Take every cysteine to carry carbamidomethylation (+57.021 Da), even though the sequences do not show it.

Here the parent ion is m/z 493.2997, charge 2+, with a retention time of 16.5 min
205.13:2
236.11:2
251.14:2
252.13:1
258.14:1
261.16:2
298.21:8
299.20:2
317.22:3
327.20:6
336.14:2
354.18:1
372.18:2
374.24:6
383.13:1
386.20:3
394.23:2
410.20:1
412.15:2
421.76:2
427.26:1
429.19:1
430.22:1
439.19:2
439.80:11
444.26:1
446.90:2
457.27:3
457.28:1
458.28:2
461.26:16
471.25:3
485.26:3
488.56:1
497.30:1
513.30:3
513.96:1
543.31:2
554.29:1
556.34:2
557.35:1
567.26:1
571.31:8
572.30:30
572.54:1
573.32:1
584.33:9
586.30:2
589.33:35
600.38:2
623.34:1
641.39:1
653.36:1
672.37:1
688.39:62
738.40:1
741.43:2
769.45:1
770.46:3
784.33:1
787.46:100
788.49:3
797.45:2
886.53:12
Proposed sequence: VVVVQSGIGK, very strong, 99%
Mods: none | Molecular formula: C44H80N12O13 | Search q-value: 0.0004 | Stretches of unproven order: I8-K10
Labelled peaks: [(258.14, "internal SGI"), (298.21, "b3"), (299.20, "y3-H2O"), (317.22, "y3"), (372.18, "internal VQSG"), (374.24, "y4"), (386.20, "internal QSGI"), (394.23, "y8 2+"), (461.26, "y5"), (571.31, "y6-H2O"), (572.30, "y6-NH3"), (589.33, "y6"), (688.39, "y7"), (769.45, "y8-H2O"), (787.46, "y8"), (886.53, "y9")]

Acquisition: Digestion: trypsin.